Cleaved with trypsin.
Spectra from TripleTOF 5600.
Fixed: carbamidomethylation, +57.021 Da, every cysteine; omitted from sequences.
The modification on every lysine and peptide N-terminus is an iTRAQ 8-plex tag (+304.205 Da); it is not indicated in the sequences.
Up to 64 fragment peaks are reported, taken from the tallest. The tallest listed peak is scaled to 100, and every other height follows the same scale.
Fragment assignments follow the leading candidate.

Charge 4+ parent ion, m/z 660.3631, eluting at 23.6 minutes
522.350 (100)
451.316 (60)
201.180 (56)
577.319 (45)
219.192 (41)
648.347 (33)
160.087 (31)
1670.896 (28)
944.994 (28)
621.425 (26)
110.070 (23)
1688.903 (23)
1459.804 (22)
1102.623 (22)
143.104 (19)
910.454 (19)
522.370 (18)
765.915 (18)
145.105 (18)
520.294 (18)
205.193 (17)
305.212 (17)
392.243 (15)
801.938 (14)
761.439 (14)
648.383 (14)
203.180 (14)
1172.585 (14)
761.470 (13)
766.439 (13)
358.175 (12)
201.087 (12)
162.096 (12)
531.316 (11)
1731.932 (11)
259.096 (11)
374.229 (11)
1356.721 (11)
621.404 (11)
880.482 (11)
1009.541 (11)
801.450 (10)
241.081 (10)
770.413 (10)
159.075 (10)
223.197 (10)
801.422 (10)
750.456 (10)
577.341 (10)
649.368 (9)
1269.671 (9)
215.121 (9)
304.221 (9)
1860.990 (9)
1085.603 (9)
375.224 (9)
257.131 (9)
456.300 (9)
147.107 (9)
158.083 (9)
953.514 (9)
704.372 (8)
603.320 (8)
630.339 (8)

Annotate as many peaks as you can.
451.316 y(1), 522.350 y(2), 621.425 y(3), 750.456 y(4), 392.243 b(1), 520.294 b(2), 577.319 b(3), 761.439 b(5), 1102.623 b(8), 1459.804 b(11), 765.915 b(12) 2+, 801.450 b(13) 2+, 1688.903 b(14), 880.482 b(15) 2+, 944.994 b(16) 2+, 1731.932 y(14)-H2O, 1860.990 y(15)-NH3, 630.339 b(4)-H2O, 1085.603 b(8)-NH3, 1670.896 b(14)-H2O, 159.075 internal AS, 201.087 internal AE, 358.175 internal PPY, 305.212 tag ion

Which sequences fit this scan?
* SQGAIQGRPPYAASAEEVAK | 0.99

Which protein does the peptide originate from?
Constitutive coactivator of PPAR-gamma-like protein 1 (FAM120A, Q6A0A9), residues 1008 to 1027.

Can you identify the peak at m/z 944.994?
m/z 944.994 represents b(16) 2+, namely the first 16 residues (SQGAIQGRPPYAASAE), charge 2+.